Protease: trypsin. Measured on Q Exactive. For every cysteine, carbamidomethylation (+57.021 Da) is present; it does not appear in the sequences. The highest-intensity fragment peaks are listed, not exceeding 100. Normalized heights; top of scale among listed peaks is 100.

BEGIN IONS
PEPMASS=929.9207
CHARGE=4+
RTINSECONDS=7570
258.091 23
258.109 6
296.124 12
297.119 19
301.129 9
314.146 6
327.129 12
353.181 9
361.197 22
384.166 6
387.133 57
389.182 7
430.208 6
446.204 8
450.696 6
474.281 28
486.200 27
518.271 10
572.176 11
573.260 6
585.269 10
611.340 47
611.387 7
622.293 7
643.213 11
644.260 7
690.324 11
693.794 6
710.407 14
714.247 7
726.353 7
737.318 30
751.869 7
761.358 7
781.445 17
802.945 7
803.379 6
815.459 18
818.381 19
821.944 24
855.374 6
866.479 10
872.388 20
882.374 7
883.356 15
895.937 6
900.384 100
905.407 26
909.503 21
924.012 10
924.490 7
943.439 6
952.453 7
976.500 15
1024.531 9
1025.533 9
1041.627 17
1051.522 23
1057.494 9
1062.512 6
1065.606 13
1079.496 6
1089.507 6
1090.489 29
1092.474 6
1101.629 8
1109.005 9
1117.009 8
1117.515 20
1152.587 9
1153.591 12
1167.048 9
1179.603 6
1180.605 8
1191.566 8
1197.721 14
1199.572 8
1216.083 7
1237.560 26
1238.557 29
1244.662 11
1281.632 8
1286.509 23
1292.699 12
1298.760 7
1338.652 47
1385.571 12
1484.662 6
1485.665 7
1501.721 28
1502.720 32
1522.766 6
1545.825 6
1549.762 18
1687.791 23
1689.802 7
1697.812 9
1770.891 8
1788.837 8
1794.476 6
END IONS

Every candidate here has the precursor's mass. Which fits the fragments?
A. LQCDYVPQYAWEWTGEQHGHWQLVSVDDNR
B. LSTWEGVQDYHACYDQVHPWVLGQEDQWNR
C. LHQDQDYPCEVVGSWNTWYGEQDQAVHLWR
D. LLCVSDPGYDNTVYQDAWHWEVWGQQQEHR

Which one? C, LHQDQDYPCEVVGSWNTWYGEQDQAVHLWR.

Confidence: 99%
Assignments: 361.20: y2 | 474.28: y3 | 611.34: y4 | 710.41: y5 | 781.45: y6 | 909.50: y7 | 1024.53: y8 | 1152.59: y9 | 1281.63: y10 | 1338.65: y11 | 1501.72: y12 | 1687.79: y13 | 1788.84: y14 | 1117.01: y18^2+ | 1216.08: y20^2+ | 622.29: b5 | 737.32: b6 | 900.38: b7 | 450.70: b7^2+ | 1286.51: b10 | 1385.57: b11 | 943.44: y15-NH3^2+ | 1079.50: y17-H2O^2+ | 882.37: b7-H2O | 883.36: b7-NH3 | 872.39: a7 | 387.13: int PCE | 430.21: int VGSW | 486.20: int PCEV | 585.27: int PCEVV | 1025.53: y8 iso1 | 1117.52: y18^2+ iso1 | 1153.59: y9 iso1 | 1502.72: y12 iso1